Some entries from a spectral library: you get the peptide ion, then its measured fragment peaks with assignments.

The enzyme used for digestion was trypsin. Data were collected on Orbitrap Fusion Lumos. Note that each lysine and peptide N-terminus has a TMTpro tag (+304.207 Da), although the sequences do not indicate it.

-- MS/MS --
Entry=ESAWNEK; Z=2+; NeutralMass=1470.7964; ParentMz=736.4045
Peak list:
- pk 226.81 4
- pk 226.83 13
- pk 230.17 19
- pk 233.18 10
- pk 305.21 16 intact tag
- pk 388.29 9
- pk 406.26 7 a1
- pk 433.25 2
- pk 434.26 37 b1
- pk 450.32 2
- pk 451.32 30 y1
- pk 493.29 4 a2
- pk 503.28 3 b2-18
- pk 521.29 23 b2
- pk 534.27 2
- pk 562.35 3 y2-18
- pk 564.33 9 a3
- pk 574.31 4 b3-18
- pk 580.36 21 y2
- pk 592.33 38 b3
- pk 677.38 4 y3-17
- pk 694.41 37 y3
- pk 725.37 3
- pk 727.40 10 prec-18^2
- pk 727.89 13 prec-17^2
- pk 734.41 3
- pk 750.41 13 a4
- pk 778.41 26 b4
- pk 795.43 3
- pk 863.45 1 y4-17
- pk 864.45 4 a5
- pk 877.41 3
- pk 880.48 27 y4
- pk 883.43 3
- pk 892.45 25 b5
- pk 951.53 14 y5
- pk 993.50 3
- pk 1006.46 2
- pk 1007.46 2
- pk 1021.49 29 b6
- pk 1038.55 28 y6
- pk 1039.49 8
- pk 1078.49 3
- pk 1087.52 3
- pk 1149.54 3
- pk 1150.57 2
- pk 1151.53 2
- pk 1161.57 2
- pk 1163.57 3
- pk 1167.60 13
- pk 1239.63 12
- pk 1242.64 13
- pk 1281.64 5
- pk 1292.65 6
- pk 1293.65 15
- pk 1296.66 4
- pk 1297.66 5
- pk 1298.67 7
- pk 1299.66 13
- pk 1309.68 5
- pk 1310.67 100
- pk 1314.67 46
- pk 1316.68 76
- pk 1483.50 2
Match confidence: very high, 99%

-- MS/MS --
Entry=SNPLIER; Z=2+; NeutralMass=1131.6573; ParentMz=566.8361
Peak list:
- pk 175.12 31 y1
- pk 211.14 4
- pk 226.82 17
- pk 230.17 3
- pk 233.18 2
- pk 243.13 3
- pk 269.12 4
- pk 287.13 3 y2-17
- pk 288.18 2
- pk 296.12 2
- pk 302.17 12
- pk 304.16 5 y2
- pk 305.21 6 intact tag
- pk 324.23 3 internal PLI
- pk 325.19 3 internal NPL
- pk 328.13 2
- pk 344.72 2
- pk 358.72 4
- pk 388.29 3
- pk 392.25 6 b1
- pk 400.22 4 y3-17
- pk 412.22 2
- pk 417.24 3 y3
- pk 438.27 2 internal NPLI
- pk 440.28 3
- pk 453.27 3 internal PLIE
- pk 468.28 5
- pk 471.28 1
- pk 478.29 2 a2
- pk 506.29 50 b2
- pk 537.30 1
- pk 545.82 2
- pk 555.31 1
- pk 557.83 3 prec-18^2
- pk 558.32 2 prec-17^2
- pk 580.33 6
- pk 603.34 3 b3
- pk 610.36 8 y5-17
- pk 627.38 17 y5
- pk 670.33 2
- pk 675.38 1
- pk 688.43 6 a4
- pk 716.43 27 b4
- pk 724.40 5 y6-17
- pk 741.43 6 y6
- pk 744.37 1
- pk 745.29 2
- pk 797.41 2
- pk 801.52 2 a5
- pk 803.44 2
- pk 828.46 4
- pk 829.51 7 b5
- pk 882.47 1
- pk 885.48 2
- pk 903.50 10
- pk 954.50 12
- pk 960.52 12
- pk 971.53 98
- pk 975.53 53
- pk 977.54 100
- pk 999.52 10
- pk 1003.53 5
- pk 1005.53 5
- pk 1006.54 10
Match confidence: very high, 99%

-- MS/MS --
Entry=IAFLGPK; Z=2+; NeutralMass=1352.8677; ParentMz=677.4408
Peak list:
- pk 226.81 8
- pk 226.83 12
- pk 230.17 18
- pk 233.18 11
- pk 270.11 3
- pk 272.13 3
- pk 304.23 3
- pk 305.21 33 intact tag
- pk 311.14 3
- pk 323.22 4
- pk 328.11 3
- pk 346.18 33
- pk 387.24 6
- pk 388.29 10
- pk 390.30 31 a1
- pk 393.25 4
- pk 417.30 3
- pk 418.30 77 b1
- pk 425.80 6
- pk 444.26 5
- pk 451.28 3
- pk 451.32 33 y1
- pk 489.34 54 b2
- pk 493.34 3
- pk 506.83 3
- pk 507.34 11
- pk 546.36 8
- pk 548.24 3
- pk 548.37 62 y2
- pk 557.34 3
- pk 561.35 3
- pk 584.37 3
- pk 587.38 3 y3-18
- pk 605.39 100 y3
- pk 608.41 15 a3
- pk 629.39 6
- pk 636.40 61 b3
- pk 704.41 5
- pk 718.48 39 y4
- pk 721.49 9 a4
- pk 749.49 55 b4
- pk 774.40 5
- pk 775.44 4
- pk 781.46 3
- pk 806.51 30 b5
- pk 837.41 3
- pk 838.41 4
- pk 852.53 3
- pk 863.99 3
- pk 865.55 24 y5
- pk 921.48 3
- pk 935.53 10
- pk 936.58 39 y6
- pk 937.53 5
- pk 938.53 11
- pk 960.56 3
- pk 1018.53 17
- pk 1049.67 8
- pk 1121.71 6
- pk 1124.71 6
- pk 1181.58 8
- pk 1192.74 75
- pk 1196.74 29
- pk 1198.75 37
Match confidence: very high, 99%

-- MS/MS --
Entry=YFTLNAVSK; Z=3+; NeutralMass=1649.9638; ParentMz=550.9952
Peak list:
- pk 120.08 4 imm. F
- pk 158.09 4
- pk 221.08 3
- pk 225.04 2
- pk 226.82 9
- pk 228.13 8 internal LN
- pk 230.17 4
- pk 233.18 3
- pk 239.09 3
- pk 240.13 2
- pk 254.15 2
- pk 285.16 2 internal NAV
- pk 305.21 5 intact tag
- pk 323.22 2
- pk 329.18 2 internal TLN
- pk 335.70 4
- pk 349.69 12
- pk 358.70 3
- pk 388.29 3
- pk 392.24 5
- pk 406.24 7
- pk 440.28 6 a1
- pk 451.32 22 y1
- pk 463.26 3
- pk 468.28 27 b1
- pk 469.32 3
- pk 507.78 11
- pk 520.34 3 y2-18
- pk 537.35 1
- pk 538.35 100 y2
- pk 587.35 3 a2
- pk 615.35 30 b2
- pk 637.42 21 y3
- pk 672.36 7
- pk 688.40 4 a3
- pk 698.38 34 b3-18
- pk 708.46 4 y4
- pk 715.39 1
- pk 716.39 56 b3
- pk 785.45 1
- pk 801.48 3 a4
- pk 811.47 5 b4-18
- pk 822.50 3 y5
- pk 829.48 24 b4
- pk 915.53 2 a5
- pk 943.52 10 b5
- pk 986.56 2 a6
- pk 1014.56 7 b6
Match confidence: very high, 99%

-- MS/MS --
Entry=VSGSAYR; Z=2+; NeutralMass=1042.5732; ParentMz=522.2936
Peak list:
- pk 175.12 29 y1
- pk 223.06 6
- pk 225.04 3
- pk 226.82 27
- pk 230.17 11
- pk 233.18 4
- pk 272.13 2
- pk 285.12 3
- pk 299.06 10
- pk 300.06 13
- pk 301.06 11
- pk 305.21 8 intact tag
- pk 312.18 4
- pk 321.16 12 y2-17
- pk 338.18 3 y2
- pk 347.97 4
- pk 362.02 3
- pk 376.25 4
- pk 404.28 12 b1
- pk 416.04 3
- pk 418.99 8
- pk 438.20 4
- pk 444.23 5
- pk 451.32 5
- pk 472.26 3
- pk 491.27 5
- pk 491.31 3 b2
- pk 492.27 10
- pk 513.28 5
- pk 513.77 5
- pk 548.33 4 b3
- pk 552.36 5
- pk 553.27 5 y5
- pk 607.38 3
- pk 617.35 5 b4-18
- pk 623.27 3
- pk 635.37 16 b4
- pk 640.30 11 y6
- pk 678.41 6 a5
- pk 688.39 6 b5-18
- pk 699.77 2
- pk 704.39 5
- pk 706.40 22 b5
- pk 732.39 4
- pk 745.42 4
- pk 794.38 3
- pk 865.41 17
- pk 869.43 11
- pk 882.43 85
- pk 883.44 100
- pk 884.43 25
- pk 886.44 87
- pk 887.43 21
- pk 888.45 43
- pk 910.43 8
- pk 911.43 7
- pk 914.44 5
- pk 917.45 5
Match confidence: very high, 99%

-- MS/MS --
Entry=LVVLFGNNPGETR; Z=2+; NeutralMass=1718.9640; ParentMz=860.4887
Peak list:
- pk 226.81 4
- pk 226.83 11
- pk 230.17 8
- pk 233.18 4
- pk 259.14 2 y2-17
- pk 276.17 26 y2
- pk 284.12 4 internal PGE
- pk 305.21 14 intact tag
- pk 323.22 2
- pk 367.16 1
- pk 385.17 2 internal PGET
- pk 390.30 20 a1
- pk 402.20 2
- pk 417.30 4
- pk 418.30 63 b1
- pk 451.32 3
- pk 462.23 2 y4
- pk 481.24 2
- pk 489.37 8 a2
- pk 499.25 5
- pk 517.37 51 b2
- pk 524.25 3
- pk 525.23 2
- pk 542.26 20 y5-17
- pk 559.23 2
- pk 559.28 27 y5
- pk 581.35 2
- pk 588.44 4 a3
- pk 616.43 40 b3
- pk 617.81 3
- pk 656.30 7 y6-17
- pk 673.33 6 y6
- pk 701.52 2 a4
- pk 712.35 1
- pk 729.52 28 b4
- pk 745.28 2
- pk 770.34 3 y7-17
- pk 787.37 3 y7
- pk 838.48 1
- pk 844.39 22 y8
- pk 848.59 3 a5
- pk 851.48 3 prec-18^2
- pk 851.98 8 prec-17^2
- pk 876.59 13 b5
- pk 933.61 5 b6
- pk 974.43 2 y9-17
- pk 991.46 27 y9
- pk 1019.66 2 a7
- pk 1046.66 1
- pk 1047.65 6 b7
- pk 1104.54 35 y10
- pk 1133.70 2 a8
- pk 1161.69 12 b8
- pk 1203.61 47 y11
- pk 1302.68 51 y12
- pk 1415.76 10
- pk 1444.81 3 b11
- pk 1487.80 8
- pk 1490.81 12
- pk 1541.81 10
- pk 1558.83 100
- pk 1562.84 31
- pk 1563.85 39
- pk 1564.85 88
Match confidence: very high, 99%